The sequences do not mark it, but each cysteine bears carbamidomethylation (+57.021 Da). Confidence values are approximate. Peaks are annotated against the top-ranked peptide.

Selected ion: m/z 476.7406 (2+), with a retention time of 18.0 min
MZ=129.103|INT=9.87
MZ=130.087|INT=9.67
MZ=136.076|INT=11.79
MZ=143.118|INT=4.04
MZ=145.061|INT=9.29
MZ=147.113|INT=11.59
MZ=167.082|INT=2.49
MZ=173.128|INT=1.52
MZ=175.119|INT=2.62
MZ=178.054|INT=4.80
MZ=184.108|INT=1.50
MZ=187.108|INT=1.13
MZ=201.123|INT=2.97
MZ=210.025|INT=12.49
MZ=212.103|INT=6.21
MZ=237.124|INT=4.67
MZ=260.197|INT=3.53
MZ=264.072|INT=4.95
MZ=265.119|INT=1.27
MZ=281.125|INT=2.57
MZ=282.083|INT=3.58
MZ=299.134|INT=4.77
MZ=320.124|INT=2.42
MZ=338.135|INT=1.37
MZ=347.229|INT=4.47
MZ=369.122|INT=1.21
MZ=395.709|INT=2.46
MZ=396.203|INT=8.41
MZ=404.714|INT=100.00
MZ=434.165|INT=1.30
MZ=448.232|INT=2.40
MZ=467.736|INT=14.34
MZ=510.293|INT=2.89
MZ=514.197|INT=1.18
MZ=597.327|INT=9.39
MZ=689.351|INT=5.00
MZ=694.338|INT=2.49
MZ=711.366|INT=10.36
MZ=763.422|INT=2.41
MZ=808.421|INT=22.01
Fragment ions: 147.113 [y1], 260.197 [y2], 347.229 [y3], 510.293 [y4], 597.327 [y5], 711.366 [y6], 808.421 [y7], 404.714 [y7++], 448.232 [y8++], 145.061 [b2], 129.103 [y1-H2O], 130.087 [y1-NH3], 694.338 [y6-NH3], 395.709 [y7-H2O++], 396.203 [y7-NH3++], 467.736 [precursor-H2O++], 173.128 [internal SI-CO], 184.108 [internal PN-CO], 201.123 [internal SI], 212.103 [internal PN], 281.125 [internal SPN-H2O], 299.134 [internal SPN], 320.124 [internal SYS-H2O], 338.135 [internal SYS], 136.076 [imm Y]
Proposed sequence: GSPNSYSIK
Posterior probability: 99%
Mods: none
Error: +0.5 ppm
Matched intensity: 83%
Backbone bonds with an ion: 8 of 8
Protein's organism: Dictyostelium discoideum
Observed mass: 951.467 Da

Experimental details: The sample comes from Dictyostelium discoideum. Recorded for this sample: strain: AX3; genotype: wild type; treatment: immunoprecipitation with anti-O-Ser-fucose antibody; extract: anti-FOS immunoprecipitate. The enzyme used for digestion was trypsin. The mass spectrometer used was Q Exactive Plus, with HCD as the fragmentation method.